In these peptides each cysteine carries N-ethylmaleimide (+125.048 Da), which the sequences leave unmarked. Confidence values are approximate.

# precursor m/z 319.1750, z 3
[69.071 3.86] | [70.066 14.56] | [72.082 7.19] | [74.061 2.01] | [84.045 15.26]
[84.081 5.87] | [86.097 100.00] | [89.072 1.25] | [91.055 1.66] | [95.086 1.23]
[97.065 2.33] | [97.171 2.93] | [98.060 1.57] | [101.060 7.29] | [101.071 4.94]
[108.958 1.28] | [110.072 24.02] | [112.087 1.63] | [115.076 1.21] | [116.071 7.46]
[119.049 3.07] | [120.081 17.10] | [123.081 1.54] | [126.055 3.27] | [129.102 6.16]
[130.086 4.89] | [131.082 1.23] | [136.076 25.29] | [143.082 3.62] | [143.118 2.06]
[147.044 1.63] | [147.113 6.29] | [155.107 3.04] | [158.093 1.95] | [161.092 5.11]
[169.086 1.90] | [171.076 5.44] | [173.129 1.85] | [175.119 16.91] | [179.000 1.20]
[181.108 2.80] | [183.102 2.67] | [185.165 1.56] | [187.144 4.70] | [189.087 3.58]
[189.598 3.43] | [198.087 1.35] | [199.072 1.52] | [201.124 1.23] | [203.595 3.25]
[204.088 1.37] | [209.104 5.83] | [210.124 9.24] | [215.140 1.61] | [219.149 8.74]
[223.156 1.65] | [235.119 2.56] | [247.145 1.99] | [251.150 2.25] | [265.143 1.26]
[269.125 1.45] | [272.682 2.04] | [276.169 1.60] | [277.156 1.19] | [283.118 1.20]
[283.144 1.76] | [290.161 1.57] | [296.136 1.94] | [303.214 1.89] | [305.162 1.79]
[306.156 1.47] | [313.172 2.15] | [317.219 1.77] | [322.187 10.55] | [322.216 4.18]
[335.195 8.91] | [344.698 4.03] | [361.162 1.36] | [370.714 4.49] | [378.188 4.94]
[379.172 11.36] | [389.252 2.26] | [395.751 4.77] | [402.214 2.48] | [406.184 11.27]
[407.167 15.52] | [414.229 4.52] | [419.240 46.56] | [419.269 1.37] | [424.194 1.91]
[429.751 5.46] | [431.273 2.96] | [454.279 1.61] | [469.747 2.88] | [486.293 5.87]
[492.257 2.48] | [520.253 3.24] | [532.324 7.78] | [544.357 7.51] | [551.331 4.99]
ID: QSAHLPFR
P(correct): 99%
Close rivals: nothing close
Theoretical neutral mass: 954.5035 Da; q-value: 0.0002; Source protein: Kinesin-like protein Klp10A (Klp10A, Q960Z0); Protein positions: 555-562
Peaks accounted for: [(70.066, "P immonium"), (84.045, "Q-17 immonium"), (86.097, "L/I immonium"), (101.071, "a(1)"), (110.072, "H immonium"), (112.087, "R-17 immonium"), (120.081, "F immonium"), (158.093, "y(1)-17"), (175.119, "y(1)"), (181.108, "internal AH-28"), (198.087, "b(2)-18"), (199.072, "b(2)-17"), (203.595, "b(4)-18^2"), (204.088, "b(4)-17^2"), (209.104, "internal AH"), (210.124, "y(3)^2"), (223.156, "internal HL-28"), (251.150, "internal HL"), (269.125, "b(3)-18"), (296.136, "internal SAH"), (305.162, "y(2)-17"), (313.172, "precursor-18^3"), (322.187, "y(2)"), (335.195, "y(5)^2"), (370.714, "y(6)^2"), (402.214, "y(3)-17"), (406.184, "b(4)-18"), (407.167, "b(4)-17"), (414.229, "y(7)^2"), (419.240, "y(3)"), (424.194, "b(4)"), (520.253, "b(5)-17"), (532.324, "y(4)")]

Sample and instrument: Taxonomy: Drosophila melanogaster. Sample details: strain: S2R+; material: cells; genotype: control knockdown (lacZ dsRNA). The enzyme used for digestion was trypsin. The measurements used Q Exactive Plus as the mass spectrometer and HCD for fragmentation.